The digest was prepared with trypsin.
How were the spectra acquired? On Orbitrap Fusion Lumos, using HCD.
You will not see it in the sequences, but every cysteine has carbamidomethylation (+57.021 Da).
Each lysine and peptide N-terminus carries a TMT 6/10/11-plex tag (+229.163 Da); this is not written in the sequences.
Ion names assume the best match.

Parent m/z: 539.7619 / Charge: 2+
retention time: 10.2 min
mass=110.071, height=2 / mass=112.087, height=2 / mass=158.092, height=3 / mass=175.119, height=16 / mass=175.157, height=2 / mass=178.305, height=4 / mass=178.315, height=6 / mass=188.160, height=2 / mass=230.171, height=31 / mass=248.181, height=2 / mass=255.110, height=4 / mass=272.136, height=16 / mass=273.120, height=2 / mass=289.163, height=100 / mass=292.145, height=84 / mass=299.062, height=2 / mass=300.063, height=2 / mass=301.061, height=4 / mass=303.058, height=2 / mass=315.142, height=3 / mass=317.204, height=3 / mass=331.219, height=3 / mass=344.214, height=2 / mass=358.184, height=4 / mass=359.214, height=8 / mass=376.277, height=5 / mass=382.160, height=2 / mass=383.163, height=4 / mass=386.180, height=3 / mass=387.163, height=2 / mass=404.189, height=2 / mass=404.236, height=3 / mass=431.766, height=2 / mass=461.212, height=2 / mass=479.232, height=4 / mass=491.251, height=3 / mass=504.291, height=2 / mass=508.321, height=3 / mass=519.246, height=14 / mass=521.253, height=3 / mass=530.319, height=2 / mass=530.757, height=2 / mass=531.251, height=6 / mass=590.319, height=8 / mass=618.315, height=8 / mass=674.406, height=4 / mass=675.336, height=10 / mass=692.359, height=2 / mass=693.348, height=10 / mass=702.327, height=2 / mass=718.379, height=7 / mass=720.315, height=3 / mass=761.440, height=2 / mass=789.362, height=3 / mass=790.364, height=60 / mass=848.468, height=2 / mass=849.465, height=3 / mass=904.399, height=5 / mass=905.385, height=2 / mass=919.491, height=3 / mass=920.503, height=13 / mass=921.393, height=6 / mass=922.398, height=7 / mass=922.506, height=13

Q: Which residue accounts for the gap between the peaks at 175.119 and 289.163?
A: The interval measures 114.044 and matches asparagine (N), residue mass 114.043.

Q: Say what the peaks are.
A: 112.087 [imm. R-NH3]; 158.092 [y1-NH3]; 175.119 [y1]; 230.171 [cleaved tag]; 272.136 [y2-NH3]; 289.163 [y2]; 331.219 [a1]; 359.214 [b1]; 386.180 [y3-H2O]; 387.163 [y3-NH3]; 404.189 [y3]; 461.212 [y4]; 491.251 [a2]; 519.246 [b2]; 530.757 [parent-H2O(2+)]; 531.251 [parent-NH3(2+)]; 590.319 [a3]; 618.315 [b3]; 675.336 [b4]; 720.315 [y6]; 790.364 [b5]; 904.399 [b6]

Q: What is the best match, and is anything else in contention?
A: ECVGN[Deamidated]NR (confidence 99%)

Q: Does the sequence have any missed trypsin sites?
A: No missed sites.

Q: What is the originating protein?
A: 4-hydroxy-tetrahydrodipicolinate synthase 1, chloroplastic (DHDPS1, Q9LZX6), residues 223 to 229; it is shared, with other genes numbering 3.

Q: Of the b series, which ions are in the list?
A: b1, b2, b3, b4, b5 and b6.